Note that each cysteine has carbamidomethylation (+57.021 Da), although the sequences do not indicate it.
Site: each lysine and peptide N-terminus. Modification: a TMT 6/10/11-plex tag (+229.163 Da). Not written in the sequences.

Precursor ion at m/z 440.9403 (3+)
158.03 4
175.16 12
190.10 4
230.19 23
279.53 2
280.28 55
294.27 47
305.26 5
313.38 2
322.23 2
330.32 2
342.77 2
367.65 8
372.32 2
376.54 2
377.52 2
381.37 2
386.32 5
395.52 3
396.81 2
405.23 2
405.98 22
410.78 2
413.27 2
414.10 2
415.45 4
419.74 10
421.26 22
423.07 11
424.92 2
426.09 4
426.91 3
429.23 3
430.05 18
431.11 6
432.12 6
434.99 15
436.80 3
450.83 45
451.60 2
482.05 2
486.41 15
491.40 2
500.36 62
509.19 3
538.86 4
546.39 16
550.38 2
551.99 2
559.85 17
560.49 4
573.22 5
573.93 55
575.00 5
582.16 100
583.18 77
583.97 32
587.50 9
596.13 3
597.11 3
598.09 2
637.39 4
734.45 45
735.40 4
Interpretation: KPSEVFR (99%)
Mods: only the fixed ones
Formula: C55[13C]8H103N13[15N]2O15
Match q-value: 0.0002
Fragment matches: 500.36 is b5++, 573.93 is b6++, 294.27 is b1++, 734.45 is y6+, 450.83 is b4++, 421.26 is y3+, 434.99 is p-H2O+++, 175.16 is y1+, 587.50 is b1+, 367.65 is y6++, 637.39 is y5+, 735.40 is y6+ 13C, 550.38 is y4+

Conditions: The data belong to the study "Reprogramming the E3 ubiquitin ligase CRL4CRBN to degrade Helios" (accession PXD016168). The sample analysed here came from Homo sapiens. Sample details: run type: fraction series; strain: Jurkat; material: cells; health: T-cell acute lymphoblastic leukemia cell line; time: 4 hours; tmt channels: vehicle (DMSO) x3, ALV1 1 µM, ALV2 1 µM; fraction: 20. Proteolysis was carried out with trypsin. Instrument and fragmentation method: Orbitrap Fusion Lumos, CID. The fragment scans are low resolution (about ±0.5 m/z).